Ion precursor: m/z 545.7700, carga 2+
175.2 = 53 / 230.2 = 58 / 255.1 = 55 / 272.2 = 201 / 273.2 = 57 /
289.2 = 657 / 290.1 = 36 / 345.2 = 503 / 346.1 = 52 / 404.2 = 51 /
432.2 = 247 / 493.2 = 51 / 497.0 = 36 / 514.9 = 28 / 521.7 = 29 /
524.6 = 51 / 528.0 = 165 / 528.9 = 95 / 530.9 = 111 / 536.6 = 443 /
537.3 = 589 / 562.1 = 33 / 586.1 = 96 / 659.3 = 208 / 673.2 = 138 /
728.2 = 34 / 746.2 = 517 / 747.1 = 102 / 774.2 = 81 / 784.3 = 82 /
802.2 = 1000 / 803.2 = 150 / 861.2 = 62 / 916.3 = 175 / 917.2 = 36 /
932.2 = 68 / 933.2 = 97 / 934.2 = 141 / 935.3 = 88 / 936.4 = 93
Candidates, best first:
* [+229.1629]-DSPGSENR: 0.99
PTMs: a TMT 6/10/11-plex tag on the N-terminus; Chemical formula: C40[13C]4H72N13[15N]O18; Monoisotopic mass: 1089.5254 Da; Error: +0.1 ppm; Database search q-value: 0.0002; Source protein: E3 ubiquitin-protein ligase MYCBP2 (Mycbp2, Q7TPH6); Taxon: Mus musculus
Peak identities: 175.2 is y(1); 289.2 is y(2); 345.2 is b(1); 404.2 is a(2); 432.2 is b(2); 536.6 is precursor-H2O++; 562.1 is y(5); 586.1 is b(4); 659.3 is y(6); 673.2 is b(5); 728.2 is y(7)-H2O; 746.2 is y(7); 747.1 is y(7) isotope; 774.2 is a(6); 784.3 is b(6)-H2O; 802.2 is b(6); 803.2 is b(6) isotope; 916.3 is b(7); 917.2 is b(7) isotope

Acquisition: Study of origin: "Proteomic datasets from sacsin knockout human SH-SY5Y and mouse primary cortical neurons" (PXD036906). This sample is of Mus musculus origin. Digested with trypsin. Fragmented by CID. The fragment scans are low resolution (about ±0.5 m/z).